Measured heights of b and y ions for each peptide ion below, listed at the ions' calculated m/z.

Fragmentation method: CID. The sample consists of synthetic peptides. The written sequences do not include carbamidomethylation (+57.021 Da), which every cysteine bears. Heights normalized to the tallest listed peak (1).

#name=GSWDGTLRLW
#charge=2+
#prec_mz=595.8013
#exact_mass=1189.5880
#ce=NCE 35
          mz           RA          Ion
======================================
     205.097         0.16           y1
     318.181         0.19           y2
     331.140         0.04           b3
     373.221         0.01         y6^2
     430.735         0.01         y7^2
     437.214         0.01         b8^2
     446.167         0.04           b4
     474.282         0.26           y3
     493.756         0.10         b9^2
     503.188         0.05           b5
     523.775         1.00         y8^2
     567.291         0.39         y9^2
     587.366         0.44           y4
     604.236         0.01           b6
     688.414         0.15           y5
     717.320         0.06           b7
     745.436         0.09           y6
     860.462         0.59           y7
     873.421         0.24           b8
     986.505         0.34           b9
    1046.542         0.02           y8
    1133.574         0.01           y9
END

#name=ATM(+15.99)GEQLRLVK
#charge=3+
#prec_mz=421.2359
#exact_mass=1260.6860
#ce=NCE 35
          mz           RA          Ion
======================================
     147.113         0.01           y1
     173.092         0.06           b2
     180.136         0.01         y3^2
     246.181         0.01           y2
     258.187         0.01         y4^2
     314.729         0.01         y5^2
     320.127         0.01           b3
     359.265         0.01           y3
     377.149         0.01           b4
     378.758         0.02         y6^2
     443.279         0.02         y7^2
     452.221         0.01         b8^2
     471.790         0.38         y8^2
     506.192         0.01           b5
     508.763         0.01         b9^2
     515.366         0.01           y4
     545.308         1.00         y9^2
     558.298         0.04        b10^2
     595.832         0.09        y10^2
     628.450         0.01           y5
     634.250         0.01           b6
     747.334         0.01           b7
     756.509         0.01           y6
     885.552         0.01           y7
     903.435         0.01           b8
     942.573         0.01           y8
    1016.519         0.01           b9
END

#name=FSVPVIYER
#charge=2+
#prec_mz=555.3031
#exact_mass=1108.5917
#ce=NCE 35
          mz           RA          Ion
======================================
     175.119         0.01           y1
     235.108         0.05           b2
     304.162         0.02           y2
     334.176         0.04           b3
     340.192         0.01         y5^2
     388.719         0.21         y6^2
     431.229         0.01           b4
     438.253         0.21         y7^2
     467.225         0.05           y3
     481.769         0.01         y8^2
     530.297         0.01           b5
     580.309         0.04           y4
     643.381         0.01           b6
     679.377         0.02           y5
     776.430         1.00           y6
     806.445         0.01           b7
     875.499         0.07           y7
     935.487         0.01           b8
     962.531         0.01           y8
END

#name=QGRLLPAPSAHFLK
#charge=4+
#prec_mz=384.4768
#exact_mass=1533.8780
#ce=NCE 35
          mz           RA          Ion
======================================
     147.113         0.03           y1
     171.598         0.01         b3^2
     182.113         0.01         y4^3
     186.087         0.01           b2
     204.136         0.01         y3^2
     205.792         0.01         y5^3
     228.140         0.01         b4^2
     234.803         0.09         y6^3
     260.197         0.02           y2
     267.154         0.03         y7^3
     272.666         0.06         y4^2
     284.682         0.26         b5^2
     308.184         0.01         y5^2
     323.184         0.50         y9^3
     333.208         0.03         b6^2
     342.188         0.01           b3
     360.878         0.03        y10^3
     368.727         0.05         b7^2
     376.881         0.31        b11^3
     400.227         0.24         y7^2
     407.265         0.14           y3
     417.253         0.01         b8^2
     425.903         0.01        b12^3
     435.745         0.03         y8^2
     450.607         0.01        y12^3
     455.272         0.02           b4
     463.598         0.06        b13^3
     469.614         0.04        y13^3
     484.272         1.00         y9^2
     496.288         0.01        b10^2
     544.324         0.04           y4
     564.817         0.01        b11^2
     568.357         0.08           b5
     597.356         0.01        y11^2
     615.361         0.02           y5
     638.352         0.01        b12^2
     675.406         0.01        y12^2
     702.393         0.02           y6
     736.446         0.01           b7
     799.446         0.11           y7
     833.499         0.01           b8
     870.483         0.01           y8
     967.536         0.01           y9
END